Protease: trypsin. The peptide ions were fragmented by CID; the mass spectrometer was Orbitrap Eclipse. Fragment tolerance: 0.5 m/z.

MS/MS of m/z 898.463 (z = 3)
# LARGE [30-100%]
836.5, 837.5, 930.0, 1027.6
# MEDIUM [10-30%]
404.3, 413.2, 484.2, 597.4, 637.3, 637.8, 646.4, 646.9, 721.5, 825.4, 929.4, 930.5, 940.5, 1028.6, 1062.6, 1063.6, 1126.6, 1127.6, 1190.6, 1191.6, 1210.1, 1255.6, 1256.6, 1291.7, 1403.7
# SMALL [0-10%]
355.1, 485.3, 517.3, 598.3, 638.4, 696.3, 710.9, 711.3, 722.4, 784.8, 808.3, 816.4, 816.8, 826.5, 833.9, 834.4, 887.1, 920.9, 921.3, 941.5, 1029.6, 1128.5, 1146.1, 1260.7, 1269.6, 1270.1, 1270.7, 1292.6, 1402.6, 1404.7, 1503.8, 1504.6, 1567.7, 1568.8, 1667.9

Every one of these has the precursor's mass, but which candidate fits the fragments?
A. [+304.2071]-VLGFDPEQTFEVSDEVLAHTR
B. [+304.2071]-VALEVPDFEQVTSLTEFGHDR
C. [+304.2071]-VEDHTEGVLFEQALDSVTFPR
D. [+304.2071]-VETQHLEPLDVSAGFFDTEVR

A, which is [+304.2071]-VLGFDPEQTFEVSDEVLAHTR. How many b and y ions match? 21 for A, 5 for B, 1 for C and 6 for D.

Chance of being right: 0.99
Explained peaks:
- 404.3: b(1)+
- 413.2: y(3)+
- 484.2: y(4)+
- 485.3: y(4)+ isotope
- 517.3: b(2)+
- 597.4: y(5)+
- 598.3: y(5)+ isotope
- 646.4: b(9)++
- 696.3: y(6)+
- 710.9: b(10)-H2O++
- 721.5: b(4)+
- 722.4: b(4)+ isotope
- 816.4: y(14)++
- 825.4: y(7)+
- 826.5: y(7)+ isotope
- 833.9: b(12)++
- 836.5: b(5)+
- 837.5: b(5)+ isotope
- 920.9: y(16)-NH3++ or y(16)-H2O++
- 929.4: y(16)++
- 940.5: y(8)+
- 941.5: y(8)+ isotope
- 1027.6: y(9)+
- 1028.6: y(9)+ isotope
- 1062.6: b(7)+
- 1063.6: b(7)+ isotope
- 1126.6: y(10)+
- 1127.6: y(10)+ isotope
- 1190.6: b(8)+
- 1255.6: y(11)+
- 1256.6: y(11)+ isotope
- 1291.7: b(9)+
- 1292.6: b(9)+ isotope
- 1402.6: y(12)+
- 1503.8: y(13)+
- 1504.6: y(13)+ isotope
- 1567.7: b(11)+